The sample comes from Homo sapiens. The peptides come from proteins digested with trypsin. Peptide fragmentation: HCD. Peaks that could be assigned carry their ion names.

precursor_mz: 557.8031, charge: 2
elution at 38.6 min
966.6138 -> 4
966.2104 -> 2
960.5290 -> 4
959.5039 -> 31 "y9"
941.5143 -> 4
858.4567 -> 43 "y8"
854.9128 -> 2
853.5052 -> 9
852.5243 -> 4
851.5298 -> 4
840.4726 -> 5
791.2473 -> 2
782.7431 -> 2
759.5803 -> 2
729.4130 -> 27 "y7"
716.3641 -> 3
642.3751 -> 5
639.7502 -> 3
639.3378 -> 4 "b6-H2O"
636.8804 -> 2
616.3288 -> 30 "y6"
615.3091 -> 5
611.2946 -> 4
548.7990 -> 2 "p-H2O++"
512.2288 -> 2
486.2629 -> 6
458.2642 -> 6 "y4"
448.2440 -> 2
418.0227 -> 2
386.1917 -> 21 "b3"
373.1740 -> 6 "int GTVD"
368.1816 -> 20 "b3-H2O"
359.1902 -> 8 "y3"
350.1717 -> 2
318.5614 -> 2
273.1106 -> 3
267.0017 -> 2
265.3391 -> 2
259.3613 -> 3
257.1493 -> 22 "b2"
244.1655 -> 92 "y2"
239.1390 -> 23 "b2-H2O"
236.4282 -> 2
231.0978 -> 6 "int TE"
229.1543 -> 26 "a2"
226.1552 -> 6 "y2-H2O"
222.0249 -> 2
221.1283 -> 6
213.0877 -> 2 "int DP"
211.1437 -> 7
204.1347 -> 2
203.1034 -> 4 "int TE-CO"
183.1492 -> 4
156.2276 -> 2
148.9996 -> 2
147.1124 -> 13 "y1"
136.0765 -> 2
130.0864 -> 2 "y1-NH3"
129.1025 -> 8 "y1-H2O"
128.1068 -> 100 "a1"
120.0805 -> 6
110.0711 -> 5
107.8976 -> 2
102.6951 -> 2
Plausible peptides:
- [Acetyl]-LTELGTVDPK (0.99)
Molecular formula: C49H83N11O18; Calculated monoisotopic mass: 1113.5918 Da; Share of listed intensity explained: 78%; Source protein: Ras GTPase-activating-like protein IQGAP1 (IQGAP1, P46940); Taxon: Homo sapiens; Neutral mass: 1113.592 Da; Order not shown by the fragments: G5-T6